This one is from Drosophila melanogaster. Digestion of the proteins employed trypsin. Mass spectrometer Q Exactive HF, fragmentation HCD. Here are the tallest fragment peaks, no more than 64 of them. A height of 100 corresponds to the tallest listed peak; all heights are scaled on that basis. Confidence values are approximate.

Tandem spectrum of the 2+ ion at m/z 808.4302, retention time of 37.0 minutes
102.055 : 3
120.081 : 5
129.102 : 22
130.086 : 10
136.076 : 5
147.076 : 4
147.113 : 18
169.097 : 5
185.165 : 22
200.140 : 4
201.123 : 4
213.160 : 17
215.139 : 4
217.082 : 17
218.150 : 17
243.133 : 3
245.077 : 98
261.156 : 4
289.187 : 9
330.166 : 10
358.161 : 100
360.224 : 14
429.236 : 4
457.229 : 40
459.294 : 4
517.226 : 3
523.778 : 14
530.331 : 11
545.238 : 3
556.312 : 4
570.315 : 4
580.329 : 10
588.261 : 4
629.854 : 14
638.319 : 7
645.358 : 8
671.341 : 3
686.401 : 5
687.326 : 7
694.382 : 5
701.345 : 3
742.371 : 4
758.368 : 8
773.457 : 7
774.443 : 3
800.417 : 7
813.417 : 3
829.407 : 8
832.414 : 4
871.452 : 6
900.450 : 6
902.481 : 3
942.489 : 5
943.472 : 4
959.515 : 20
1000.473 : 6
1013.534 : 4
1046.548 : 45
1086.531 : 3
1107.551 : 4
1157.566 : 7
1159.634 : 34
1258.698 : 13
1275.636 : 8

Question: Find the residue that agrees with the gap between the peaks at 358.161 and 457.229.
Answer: The gap is 99.068, which matches valine (V), residue mass 99.068.

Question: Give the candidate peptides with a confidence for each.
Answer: DEIVISGEKDAVAAAK
Confidence: confident

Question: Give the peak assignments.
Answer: {"147.113": "y1", "218.150": "y2", "289.187": "y3", "360.224": "y4", "459.294": "y5", "530.331": "y6", "645.358": "y7", "773.457": "y8", "959.515": "y10", "1046.548": "y11", "523.778": "y11^2", "1159.634": "y12", "1258.698": "y13", "629.854": "y13^2", "686.401": "y14^2", "245.077": "b2", "358.161": "b3", "457.229": "b4", "570.315": "b5", "1086.531": "b10", "1157.566": "b11", "129.102": "y1-H2O", "130.086": "y1-NH3", "200.140": "y2-H2O", "201.123": "y2-NH3", "942.489": "y10-NH3", "217.082": "a2", "330.166": "a3", "429.236": "a4", "185.165": "internal IV-CO", "213.160": "internal IV", "215.139": "internal EI-CO", "243.133": "internal EI", "102.055": "imm E"}